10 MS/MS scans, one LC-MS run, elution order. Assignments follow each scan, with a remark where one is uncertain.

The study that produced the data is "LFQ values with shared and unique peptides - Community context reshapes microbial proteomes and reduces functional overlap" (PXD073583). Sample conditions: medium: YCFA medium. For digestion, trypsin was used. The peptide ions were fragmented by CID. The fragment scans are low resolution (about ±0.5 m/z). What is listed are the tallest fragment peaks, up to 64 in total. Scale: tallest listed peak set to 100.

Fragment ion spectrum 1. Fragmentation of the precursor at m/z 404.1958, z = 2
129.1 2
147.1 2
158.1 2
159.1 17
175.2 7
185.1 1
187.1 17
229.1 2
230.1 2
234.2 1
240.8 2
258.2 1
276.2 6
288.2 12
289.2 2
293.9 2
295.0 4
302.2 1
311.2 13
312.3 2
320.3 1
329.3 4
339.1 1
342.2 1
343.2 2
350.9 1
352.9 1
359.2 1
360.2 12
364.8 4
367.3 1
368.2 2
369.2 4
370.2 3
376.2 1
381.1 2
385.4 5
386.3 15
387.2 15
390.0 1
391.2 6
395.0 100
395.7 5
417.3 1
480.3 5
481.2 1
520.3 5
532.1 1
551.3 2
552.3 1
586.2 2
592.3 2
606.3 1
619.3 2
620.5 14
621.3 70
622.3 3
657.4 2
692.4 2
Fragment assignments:
y1: 175.2
y2: 276.2
y3: 391.2
y4: 520.3
y5: 621.3
y5++: 311.2
b2: 187.1
b3: 288.2
a2: 159.1
p-H2O++: 395.0
y5 isotope: 622.3
First choice: SVTEN(deam)TR - very high, 99%
PTMs: deamidation on N5
Bonds covered: 5 of 6
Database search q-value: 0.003

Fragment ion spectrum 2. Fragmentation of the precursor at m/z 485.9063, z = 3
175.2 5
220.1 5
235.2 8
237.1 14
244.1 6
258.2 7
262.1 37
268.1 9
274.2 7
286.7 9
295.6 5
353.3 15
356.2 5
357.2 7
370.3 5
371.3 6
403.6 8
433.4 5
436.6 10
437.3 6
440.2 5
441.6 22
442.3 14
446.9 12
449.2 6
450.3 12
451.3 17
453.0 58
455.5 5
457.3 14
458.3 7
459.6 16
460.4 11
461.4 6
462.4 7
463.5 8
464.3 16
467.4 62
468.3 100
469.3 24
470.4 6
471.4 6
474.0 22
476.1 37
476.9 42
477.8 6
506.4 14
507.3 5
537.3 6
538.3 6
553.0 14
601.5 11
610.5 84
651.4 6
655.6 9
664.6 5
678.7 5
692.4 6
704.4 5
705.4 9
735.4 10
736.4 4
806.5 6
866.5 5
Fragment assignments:
y6: 705.4
y6++: 353.3
y7: 806.5
y7++: 403.6
y8++: 460.4
y11++: 610.5
y12+++: 453.0
b2: 237.1
b5: 537.3
b8: 866.5
b12++: 655.6
y2-H2O: 258.2
y8-H2O++: 451.3
First choice: VHNGEITN(deam)EKGEK - low, 50% / VHN(deam)GEITNEKGEK - low, 45%

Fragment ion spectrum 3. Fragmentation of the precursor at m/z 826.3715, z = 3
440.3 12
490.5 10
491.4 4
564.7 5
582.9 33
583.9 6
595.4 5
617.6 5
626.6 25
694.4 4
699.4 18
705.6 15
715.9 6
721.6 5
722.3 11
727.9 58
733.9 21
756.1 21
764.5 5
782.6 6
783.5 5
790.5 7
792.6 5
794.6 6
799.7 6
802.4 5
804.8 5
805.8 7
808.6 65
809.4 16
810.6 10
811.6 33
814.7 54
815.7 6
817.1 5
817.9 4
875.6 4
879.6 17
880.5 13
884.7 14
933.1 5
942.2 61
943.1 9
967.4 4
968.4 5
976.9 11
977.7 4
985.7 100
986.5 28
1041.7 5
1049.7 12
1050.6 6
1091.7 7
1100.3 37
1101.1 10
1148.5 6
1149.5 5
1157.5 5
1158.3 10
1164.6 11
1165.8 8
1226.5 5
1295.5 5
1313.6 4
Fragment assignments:
y7: 782.6
y8: 879.6
y8++: 440.3
y11: 1164.6
y11++: 582.9
y12++: 626.6
y14++: 705.6
y15++: 756.1
y17++: 884.7
y18++: 942.2
y19++: 985.7
y20++: 1049.7
y21++: 1100.3
y21+++: 733.9
b5: 595.4
b8: 967.4
b11: 1226.5
b12: 1313.6
y7-H2O: 764.5
b12-H2O: 1295.5
y11 isotope: 1165.8
First choice: YDTQSN(deam)EQTGTSPSTPGQHELAK - moderate, 65% / YDTQSNEQ(deam)TGTSPSTPGQHELAK - very low, 30%

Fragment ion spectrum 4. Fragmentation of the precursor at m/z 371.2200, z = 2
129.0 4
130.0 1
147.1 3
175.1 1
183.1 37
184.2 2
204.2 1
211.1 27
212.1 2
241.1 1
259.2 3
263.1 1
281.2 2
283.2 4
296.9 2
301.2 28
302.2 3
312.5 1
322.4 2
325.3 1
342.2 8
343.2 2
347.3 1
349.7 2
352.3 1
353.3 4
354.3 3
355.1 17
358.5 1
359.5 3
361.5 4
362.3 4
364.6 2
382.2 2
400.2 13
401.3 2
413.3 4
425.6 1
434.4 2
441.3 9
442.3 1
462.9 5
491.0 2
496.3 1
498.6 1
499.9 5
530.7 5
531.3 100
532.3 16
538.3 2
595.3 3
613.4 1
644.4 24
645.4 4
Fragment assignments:
y1: 147.1
y3: 301.2
y4: 400.2
y5: 531.3
y6: 644.4
b2: 211.1
b3: 342.2
b4: 441.3
b6: 595.3
y1-H2O: 129.0
y3-H2O: 283.2
a2: 183.1
a4: 413.3
p-H2O++: 362.3
y4 isotope: 401.3
b4 isotope: 442.3
y5 isotope: 532.3
y6 isotope: 645.4
First choice: PLMVPGK - very high, 99%
PTMs: none
Bonds covered: 5 of 6
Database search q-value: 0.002

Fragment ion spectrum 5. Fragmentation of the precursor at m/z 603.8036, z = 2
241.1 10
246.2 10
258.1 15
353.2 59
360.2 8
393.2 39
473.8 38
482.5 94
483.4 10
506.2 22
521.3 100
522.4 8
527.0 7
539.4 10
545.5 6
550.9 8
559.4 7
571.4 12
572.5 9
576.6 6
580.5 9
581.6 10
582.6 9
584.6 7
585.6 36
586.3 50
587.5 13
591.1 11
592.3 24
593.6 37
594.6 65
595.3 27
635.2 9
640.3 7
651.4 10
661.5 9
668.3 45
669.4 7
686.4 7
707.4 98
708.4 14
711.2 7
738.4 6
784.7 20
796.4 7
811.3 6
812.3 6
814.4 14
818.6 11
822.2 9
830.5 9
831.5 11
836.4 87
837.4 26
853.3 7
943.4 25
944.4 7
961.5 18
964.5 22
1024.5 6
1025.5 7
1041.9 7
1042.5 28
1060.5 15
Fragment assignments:
y2: 246.2
y3: 393.2
y4: 521.3
y5: 592.3
y6: 707.4
y7: 836.4
y8: 964.5
y9++: 539.4
b6: 686.4
b7: 814.4
b8: 961.5
b9: 1060.5
b3-H2O: 353.2
b6-H2O: 668.3
b7-H2O: 796.4
b8-H2O: 943.4
b9-H2O: 1042.5
p-H2O++: 594.6
y4 isotope: 522.4
y6 isotope: 708.4
y7 isotope: 837.4
First choice: ELQEN(deam)AQFVK - high, 95%
PTMs: deamidation on N5
Bonds covered: 9 of 9
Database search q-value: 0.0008

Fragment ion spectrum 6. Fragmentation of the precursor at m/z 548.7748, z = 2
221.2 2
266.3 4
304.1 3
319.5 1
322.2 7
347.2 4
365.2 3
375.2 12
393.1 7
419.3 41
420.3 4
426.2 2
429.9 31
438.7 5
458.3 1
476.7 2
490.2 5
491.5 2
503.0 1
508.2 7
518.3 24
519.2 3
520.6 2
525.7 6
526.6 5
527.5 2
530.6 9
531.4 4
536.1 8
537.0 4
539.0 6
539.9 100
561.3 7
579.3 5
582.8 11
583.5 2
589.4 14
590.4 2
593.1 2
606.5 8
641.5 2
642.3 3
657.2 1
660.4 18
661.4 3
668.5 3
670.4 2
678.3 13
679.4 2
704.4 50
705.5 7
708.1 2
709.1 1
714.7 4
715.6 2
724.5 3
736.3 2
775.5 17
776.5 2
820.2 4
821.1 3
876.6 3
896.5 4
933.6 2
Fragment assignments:
y3: 419.3
y4: 518.3
y5: 589.4
y6: 704.4
y7: 775.5
y8: 876.6
b4: 393.1
b5: 508.2
b6: 579.3
b7: 678.3
y8-H2O++: 429.9
b4-H2O: 375.2
b5-H2O: 490.2
b6-H2O: 561.3
b7-H2O: 660.4
a4: 365.2
p-H2O++: 539.9
y3 isotope: 420.3
y4 isotope: 519.2
y5 isotope: 590.4
b7 isotope: 679.4
y6 isotope: 705.5
y7 isotope: 776.5
First choice: YGTAN(deam)AVPFR - very high, 99%
PTMs: deamidation on N5
Bonds covered: 6 of 9
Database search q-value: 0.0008

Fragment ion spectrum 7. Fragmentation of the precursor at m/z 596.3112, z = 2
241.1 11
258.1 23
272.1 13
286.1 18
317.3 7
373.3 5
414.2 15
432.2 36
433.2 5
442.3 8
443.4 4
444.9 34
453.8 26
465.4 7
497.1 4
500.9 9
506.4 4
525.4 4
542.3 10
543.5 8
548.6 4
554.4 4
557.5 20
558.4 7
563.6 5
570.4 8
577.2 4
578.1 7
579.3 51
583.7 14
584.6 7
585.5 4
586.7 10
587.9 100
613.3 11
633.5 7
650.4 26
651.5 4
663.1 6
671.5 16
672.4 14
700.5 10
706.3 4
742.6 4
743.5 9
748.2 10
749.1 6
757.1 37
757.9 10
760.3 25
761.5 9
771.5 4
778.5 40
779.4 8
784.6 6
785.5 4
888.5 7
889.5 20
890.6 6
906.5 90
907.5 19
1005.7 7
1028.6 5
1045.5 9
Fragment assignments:
y3: 317.3
y4: 432.2
y5: 579.3
y6: 650.4
y7: 778.5
y8: 906.5
y8++: 453.8
b2: 286.1
b3: 414.2
b4: 542.3
b5: 613.3
b6: 760.3
b9: 1045.5
y8-H2O: 888.5
y8-NH3: 889.5
b4-NH3: 525.4
b9-NH3: 1028.6
a2: 258.1
y4 isotope: 433.2
y6 isotope: 651.5
b6 isotope: 761.5
y7 isotope: 779.4
y8-NH3 isotope: 890.6
y8 isotope: 907.5
First choice: WVQQAFN(deam)GIK - very high, 98%
PTMs: deamidation on N7
Bonds covered: 7 of 9
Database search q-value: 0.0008

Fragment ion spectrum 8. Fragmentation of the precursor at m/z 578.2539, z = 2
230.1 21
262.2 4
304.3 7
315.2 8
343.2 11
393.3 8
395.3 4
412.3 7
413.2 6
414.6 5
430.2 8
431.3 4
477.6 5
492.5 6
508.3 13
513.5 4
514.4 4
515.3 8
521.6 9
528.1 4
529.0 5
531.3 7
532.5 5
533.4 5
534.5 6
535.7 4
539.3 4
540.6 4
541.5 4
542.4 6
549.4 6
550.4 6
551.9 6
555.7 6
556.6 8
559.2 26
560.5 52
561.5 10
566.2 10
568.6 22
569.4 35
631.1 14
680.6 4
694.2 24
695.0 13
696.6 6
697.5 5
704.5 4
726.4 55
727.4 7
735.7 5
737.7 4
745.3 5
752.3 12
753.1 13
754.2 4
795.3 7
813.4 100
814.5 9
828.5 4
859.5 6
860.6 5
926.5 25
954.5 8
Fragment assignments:
y2: 262.2
y3: 393.3
y4: 508.3
y6: 726.4
y7: 813.4
y8: 926.5
y9++: 521.6
b2: 230.1
b3: 343.2
b4: 430.2
b4-H2O: 412.3
b7-H2O: 745.3
a3: 315.2
p-H2O++: 569.4
y6 isotope: 727.4
y7 isotope: 814.5
First choice: NN(deam)LSFADMDK - moderate, 80% / N(deam)NLSFADMDK - very low, 20%

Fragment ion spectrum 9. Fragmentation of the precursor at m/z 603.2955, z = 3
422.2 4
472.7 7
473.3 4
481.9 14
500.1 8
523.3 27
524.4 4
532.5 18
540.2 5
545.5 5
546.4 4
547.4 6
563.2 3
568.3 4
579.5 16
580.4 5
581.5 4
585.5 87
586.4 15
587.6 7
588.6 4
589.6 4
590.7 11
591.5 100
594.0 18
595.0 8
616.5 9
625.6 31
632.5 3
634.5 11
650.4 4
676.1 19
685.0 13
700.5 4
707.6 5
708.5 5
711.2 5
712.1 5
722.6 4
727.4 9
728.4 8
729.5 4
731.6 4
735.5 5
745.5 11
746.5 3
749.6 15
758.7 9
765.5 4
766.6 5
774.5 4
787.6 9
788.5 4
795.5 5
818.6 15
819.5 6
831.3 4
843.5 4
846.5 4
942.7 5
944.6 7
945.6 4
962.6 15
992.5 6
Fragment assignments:
y5: 545.5
y8: 818.6
y10: 962.6
y10++: 481.9
y11++: 532.5
y13++: 634.5
y14++: 685.0
y15++: 758.7
b6: 745.5
b7: 846.5
y13-H2O++: 625.6
y14-H2O++: 676.1
y15-H2O++: 749.6
b6-H2O: 727.4
b4-H2O or y11-H2O++: 523.3
b6 isotope: 746.5
y8 isotope: 819.5
First choice: EYFTGFTGSN(deam)GTVVISK - moderate, 80%

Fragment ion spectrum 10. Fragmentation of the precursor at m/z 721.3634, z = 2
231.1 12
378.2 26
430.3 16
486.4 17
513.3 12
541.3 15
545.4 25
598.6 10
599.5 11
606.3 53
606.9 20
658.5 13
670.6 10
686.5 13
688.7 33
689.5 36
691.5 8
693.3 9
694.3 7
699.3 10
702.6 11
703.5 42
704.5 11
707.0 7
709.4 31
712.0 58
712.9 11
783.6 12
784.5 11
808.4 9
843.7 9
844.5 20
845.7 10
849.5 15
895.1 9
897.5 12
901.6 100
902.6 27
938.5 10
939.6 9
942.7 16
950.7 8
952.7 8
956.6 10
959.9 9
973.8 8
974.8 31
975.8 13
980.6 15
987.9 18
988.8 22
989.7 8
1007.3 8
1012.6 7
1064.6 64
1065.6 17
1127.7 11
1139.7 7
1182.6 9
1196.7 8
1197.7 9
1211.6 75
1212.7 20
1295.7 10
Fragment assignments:
y4: 430.3
y5: 545.4
y6: 658.5
y8: 844.5
y9: 901.6
y10: 1064.6
y11: 1211.6
y11++: 606.3
b2: 231.1
b3: 378.2
b4: 541.3
b8: 897.5
b9: 1012.6
b11: 1182.6
b12: 1295.7
a4: 513.3
p-H2O++: 712.0
y8 isotope: 845.7
y9 isotope: 902.6
y10 isotope: 1065.6
y11 isotope: 1212.7
First choice: TEFYGEGLN(deam)GLLK - very high, 99%
PTMs: deamidation on N9
Bonds covered: 9 of 12
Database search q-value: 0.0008